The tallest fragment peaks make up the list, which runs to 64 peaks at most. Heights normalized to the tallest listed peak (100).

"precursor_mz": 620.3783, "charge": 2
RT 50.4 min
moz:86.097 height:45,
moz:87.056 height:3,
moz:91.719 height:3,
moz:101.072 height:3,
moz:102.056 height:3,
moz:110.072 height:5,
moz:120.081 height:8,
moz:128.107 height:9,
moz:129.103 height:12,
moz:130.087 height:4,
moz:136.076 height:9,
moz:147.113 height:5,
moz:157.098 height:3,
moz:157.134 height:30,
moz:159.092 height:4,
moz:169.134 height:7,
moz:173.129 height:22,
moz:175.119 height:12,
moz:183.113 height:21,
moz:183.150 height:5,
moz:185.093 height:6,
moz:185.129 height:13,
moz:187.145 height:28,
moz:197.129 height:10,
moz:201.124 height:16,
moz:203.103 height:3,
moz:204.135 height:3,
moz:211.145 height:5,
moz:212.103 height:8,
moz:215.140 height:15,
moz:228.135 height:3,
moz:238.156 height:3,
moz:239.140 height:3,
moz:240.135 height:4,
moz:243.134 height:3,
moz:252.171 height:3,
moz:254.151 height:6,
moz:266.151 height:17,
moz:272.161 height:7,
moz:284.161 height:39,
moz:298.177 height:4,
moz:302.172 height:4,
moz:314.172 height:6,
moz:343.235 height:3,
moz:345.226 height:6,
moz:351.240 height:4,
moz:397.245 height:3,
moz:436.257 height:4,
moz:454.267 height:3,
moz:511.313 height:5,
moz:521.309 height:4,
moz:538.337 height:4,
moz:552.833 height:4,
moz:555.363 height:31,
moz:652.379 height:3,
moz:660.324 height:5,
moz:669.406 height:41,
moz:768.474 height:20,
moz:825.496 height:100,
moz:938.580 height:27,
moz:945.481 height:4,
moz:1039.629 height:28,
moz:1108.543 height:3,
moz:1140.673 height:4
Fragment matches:
mz,ion
175.119,y1 +R
345.226,y3 +GI
555.363,y5 +PL
669.406,y6 +N
768.474,y7 +V
825.496,y8 +G
938.580,y9 +L
1039.629,y10 +T
1140.673,y11 +T
201.124,b2 +VT
302.172,b3 +T
538.337,y5-NH3
652.379,y6-NH3
511.313,y10-H2O++
183.113,b2-H2O
284.161,b3-H2O
397.245,b4-H2O
454.267,b5-H2O
173.129,a2
129.103,int. GV-CO
157.098,int. GV
183.150,int. PL-CO
185.093,int. TT-H2O
187.145,int. TL-CO
197.129,int. TL-H2O
203.103,int. TT
211.145,int. PL
212.103,int. NP
215.140,int. TL
254.151,int. TLG-H2O
272.161,int. TLG
86.097,immonium L/I
87.056,immonium N
First choice: VTTLGVNPLGIR
Chance of being right: 0.99
Mods: none; Chemical formula: C55H98N16O16; Precursor error: +5.9 ppm; Neutral mass: 1238.742 Da; Order not shown by the fragments: P8-L9, G10-I11

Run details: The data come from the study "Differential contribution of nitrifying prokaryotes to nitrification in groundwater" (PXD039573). Conditions of this sample: material: groundwater filter biomass (0.2 µm); setting: karstic carbonate rock aquifer groundwater; extract: phenol-chloroform protein extract, in-gel tryptic digest. Digestion protease: trypsin. For these measurements the instrument was Q Exactive HF and fragmentation was done by HCD.